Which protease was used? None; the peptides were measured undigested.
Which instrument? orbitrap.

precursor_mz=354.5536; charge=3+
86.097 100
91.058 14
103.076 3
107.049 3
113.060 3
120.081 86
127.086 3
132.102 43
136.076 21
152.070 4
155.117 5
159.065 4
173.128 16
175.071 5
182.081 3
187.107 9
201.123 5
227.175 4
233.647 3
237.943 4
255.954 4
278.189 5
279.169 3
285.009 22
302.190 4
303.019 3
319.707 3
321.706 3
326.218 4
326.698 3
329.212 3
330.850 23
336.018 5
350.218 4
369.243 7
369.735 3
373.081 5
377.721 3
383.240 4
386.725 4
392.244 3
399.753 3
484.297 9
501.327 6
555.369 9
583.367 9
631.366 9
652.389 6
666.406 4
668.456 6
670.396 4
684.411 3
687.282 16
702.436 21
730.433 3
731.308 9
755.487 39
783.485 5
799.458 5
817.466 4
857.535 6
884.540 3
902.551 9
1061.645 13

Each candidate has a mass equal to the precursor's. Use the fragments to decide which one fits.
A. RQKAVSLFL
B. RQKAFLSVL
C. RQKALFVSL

Candidate A: RQKAVSLFL. Count the b and y ions that match: 7 for A, 3 for B and 2 for C.

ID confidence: 99%
Annotation: imm. L/I 86.097, imm. F 120.081, y1 132.102, int. SL-CO 173.128, int. VS 187.107, int. SL 201.123, b4-H2O(2+) 233.647, y2 279.169, b6-H2O(2+) 326.698, b7-H2O(2+) 383.240, b7(2+) 392.244, b4 484.297, a5 555.369, b5 583.367, b6-H2O 652.389, b6 670.396, a7 755.487, b7 783.485, p 1061.645